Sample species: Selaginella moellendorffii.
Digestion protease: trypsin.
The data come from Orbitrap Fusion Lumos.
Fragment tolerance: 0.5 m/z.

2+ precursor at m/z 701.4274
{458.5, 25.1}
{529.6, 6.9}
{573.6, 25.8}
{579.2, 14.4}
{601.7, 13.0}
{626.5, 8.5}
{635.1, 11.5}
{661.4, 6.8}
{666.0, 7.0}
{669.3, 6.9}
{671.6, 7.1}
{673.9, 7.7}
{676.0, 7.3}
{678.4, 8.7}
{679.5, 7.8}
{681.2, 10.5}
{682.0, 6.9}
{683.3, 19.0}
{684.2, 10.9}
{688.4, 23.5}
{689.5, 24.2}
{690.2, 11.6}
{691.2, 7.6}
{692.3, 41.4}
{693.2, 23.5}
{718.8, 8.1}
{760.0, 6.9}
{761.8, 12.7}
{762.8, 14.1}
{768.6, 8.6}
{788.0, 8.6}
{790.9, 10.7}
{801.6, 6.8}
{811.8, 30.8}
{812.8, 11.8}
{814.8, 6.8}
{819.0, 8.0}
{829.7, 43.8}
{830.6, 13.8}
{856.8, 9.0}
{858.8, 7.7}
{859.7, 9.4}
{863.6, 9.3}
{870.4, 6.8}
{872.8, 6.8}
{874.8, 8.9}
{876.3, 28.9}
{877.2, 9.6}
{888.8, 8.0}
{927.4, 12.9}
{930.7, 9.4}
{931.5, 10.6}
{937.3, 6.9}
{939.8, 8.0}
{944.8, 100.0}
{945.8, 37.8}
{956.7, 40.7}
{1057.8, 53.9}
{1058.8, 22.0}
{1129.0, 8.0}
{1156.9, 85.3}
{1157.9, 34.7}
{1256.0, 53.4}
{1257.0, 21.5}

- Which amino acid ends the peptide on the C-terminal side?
  Lysine (K)

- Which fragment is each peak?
  458.5 = y4, 573.6 = y5 +D, 801.6 = y7 +LD, 601.7 = b5, 829.7 = b7 +LD, 944.8 = b8 +D, 1057.8 = b9 +L, 529.6 = b9²⁺, 1156.9 = b10 +V, 579.2 = b10²⁺, 1256.0 = b11 +V, 671.6 = y6-NH3, 692.3 = prec-H2O²⁺, 830.6 = b7 M+1, 945.8 = b8 M+1, 1058.8 = b9 M+1, 1157.9 = b10 M+1, 1257.0 = b11 M+1

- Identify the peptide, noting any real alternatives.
  RFALLLDDLVVK
Probability: 99%
Other contenders: n/a